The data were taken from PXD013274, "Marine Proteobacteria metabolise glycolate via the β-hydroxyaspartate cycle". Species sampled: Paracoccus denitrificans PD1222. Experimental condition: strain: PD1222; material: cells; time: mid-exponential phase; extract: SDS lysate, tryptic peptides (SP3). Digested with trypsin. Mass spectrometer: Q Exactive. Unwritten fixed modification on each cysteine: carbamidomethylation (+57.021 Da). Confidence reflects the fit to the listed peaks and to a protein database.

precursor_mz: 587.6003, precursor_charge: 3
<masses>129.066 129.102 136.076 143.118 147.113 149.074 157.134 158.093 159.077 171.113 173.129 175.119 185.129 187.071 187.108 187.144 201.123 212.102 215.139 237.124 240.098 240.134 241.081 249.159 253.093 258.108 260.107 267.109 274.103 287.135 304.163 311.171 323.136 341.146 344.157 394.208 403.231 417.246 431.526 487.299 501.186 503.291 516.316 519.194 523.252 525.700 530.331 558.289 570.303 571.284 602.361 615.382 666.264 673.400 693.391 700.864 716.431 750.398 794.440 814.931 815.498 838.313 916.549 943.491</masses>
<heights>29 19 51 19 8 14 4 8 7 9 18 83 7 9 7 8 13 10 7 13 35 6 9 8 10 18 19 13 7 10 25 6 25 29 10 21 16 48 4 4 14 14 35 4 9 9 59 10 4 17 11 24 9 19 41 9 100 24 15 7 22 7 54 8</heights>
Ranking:
  EHHDFDGETYILER	0.99
Theoretical neutral mass: 1759.7802 Da
Mass error: -0.6 ppm
Intensity explained: 33%
Cleavages seen: 10 of 13
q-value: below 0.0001
Source protein: 3-oxoacid CoA-transferase, A subunit (Pden_4683, A1BB50)
Order not fixed by the main ion series: E1-H2, H3-D4, D6-G7
Assignments: 175.119: y1, 530.331: y4, 136.076: Imm-Y, 417.246: y3, 693.391: y5, 304.163: y2, 794.440: y6, 501.186: b4-H2O, 267.109: b2, 287.135: y2-NH3, 666.264: b5, 525.700: b9-H2O(2+), 158.093: y1-NH3, 838.313: b7, 519.194: b4